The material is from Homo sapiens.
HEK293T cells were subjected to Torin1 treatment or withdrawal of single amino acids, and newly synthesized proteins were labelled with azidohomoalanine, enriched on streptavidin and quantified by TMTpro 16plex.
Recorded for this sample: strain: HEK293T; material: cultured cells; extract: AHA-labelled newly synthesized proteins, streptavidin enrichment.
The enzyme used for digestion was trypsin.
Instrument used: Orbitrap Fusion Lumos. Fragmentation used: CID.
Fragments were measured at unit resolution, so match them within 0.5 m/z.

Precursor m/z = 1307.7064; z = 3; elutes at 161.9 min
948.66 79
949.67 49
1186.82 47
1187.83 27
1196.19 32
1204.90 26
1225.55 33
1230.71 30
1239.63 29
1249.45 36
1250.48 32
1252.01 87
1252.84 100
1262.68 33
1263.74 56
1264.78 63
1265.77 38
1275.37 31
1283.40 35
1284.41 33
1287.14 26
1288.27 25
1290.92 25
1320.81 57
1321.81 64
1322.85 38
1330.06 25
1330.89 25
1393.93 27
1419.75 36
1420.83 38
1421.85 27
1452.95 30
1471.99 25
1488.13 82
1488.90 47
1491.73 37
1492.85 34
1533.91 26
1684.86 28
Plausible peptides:
* [TMTpro]-EALDHMVEYVAQNTPVTWLVGPFAPGITEK[TMTpro] (60%)
Measured neutral mass: 3920.097 Da
Assigned peaks: 948.66 = y6+ | 949.67 = y6+ isotope | 1252.01 = b19++ | 1263.74 = y9+ | 1320.81 = y10+ | 1330.06 = b21++ | 1419.75 = y11+ | 1420.83 = y11+ isotope | 1491.73 = b10+ | 1492.85 = b10+ isotope